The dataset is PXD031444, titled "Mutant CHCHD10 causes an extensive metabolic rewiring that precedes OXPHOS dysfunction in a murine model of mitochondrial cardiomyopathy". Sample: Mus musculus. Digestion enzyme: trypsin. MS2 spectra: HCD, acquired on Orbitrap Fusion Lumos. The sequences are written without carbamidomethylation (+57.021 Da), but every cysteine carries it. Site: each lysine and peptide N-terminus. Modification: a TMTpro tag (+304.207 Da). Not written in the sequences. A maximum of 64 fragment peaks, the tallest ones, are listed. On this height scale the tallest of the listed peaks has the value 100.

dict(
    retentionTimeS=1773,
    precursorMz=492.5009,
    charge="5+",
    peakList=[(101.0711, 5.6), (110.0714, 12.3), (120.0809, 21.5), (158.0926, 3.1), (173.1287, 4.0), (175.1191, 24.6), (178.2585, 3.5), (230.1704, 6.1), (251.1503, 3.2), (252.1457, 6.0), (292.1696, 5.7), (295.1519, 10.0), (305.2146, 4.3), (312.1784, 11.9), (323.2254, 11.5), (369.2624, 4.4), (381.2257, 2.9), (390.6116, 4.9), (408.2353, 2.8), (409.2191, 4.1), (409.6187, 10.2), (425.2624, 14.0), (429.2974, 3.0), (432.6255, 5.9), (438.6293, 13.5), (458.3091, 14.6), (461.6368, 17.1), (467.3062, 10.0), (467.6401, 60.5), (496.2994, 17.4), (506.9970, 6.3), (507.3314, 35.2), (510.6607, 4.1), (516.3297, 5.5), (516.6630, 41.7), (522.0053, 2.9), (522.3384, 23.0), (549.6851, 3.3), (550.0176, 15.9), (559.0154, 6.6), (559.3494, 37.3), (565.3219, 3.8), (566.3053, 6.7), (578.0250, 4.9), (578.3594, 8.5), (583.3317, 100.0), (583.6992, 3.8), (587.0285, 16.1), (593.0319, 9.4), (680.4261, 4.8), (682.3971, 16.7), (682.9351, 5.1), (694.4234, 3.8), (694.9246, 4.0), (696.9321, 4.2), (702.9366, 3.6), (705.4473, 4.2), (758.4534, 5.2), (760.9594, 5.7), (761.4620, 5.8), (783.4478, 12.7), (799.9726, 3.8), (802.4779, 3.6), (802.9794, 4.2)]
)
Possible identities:
#1 KKGSSFQTVSALHR	almost certain
PTMs: only the fixed ones | Molecular formula: C91[13C]21H187N25[15N]6O29 | Monoisotopic mass: 2457.4638 Da | Precursor mass error: +1.8 ppm | Precursor neutral mass: 2457.468 Da | Order not shown by the fragments: none
Assigned peaks:
101.0711 immonium Q
110.0714 immonium H
120.0809 immonium F
158.0926 y1-NH3
175.1191 y1
251.1503 internal LH
292.1696 y5 2+
295.1519 y2-NH3
305.2146 whole tag
312.1784 y2
369.2624 b1 2+
390.6116 b2 3+
408.2353 y3-NH3
409.2191 internal SALH
409.6187 b3 3+
425.2624 y3
438.6293 b4 3+
467.6401 b5 3+
496.2994 y4
516.6630 b6 3+
559.3494 b7 3+
565.3219 y5-H2O
566.3053 y5-NH3
583.3317 y5
593.0319 b8 3+
682.3971 y6
783.4478 y7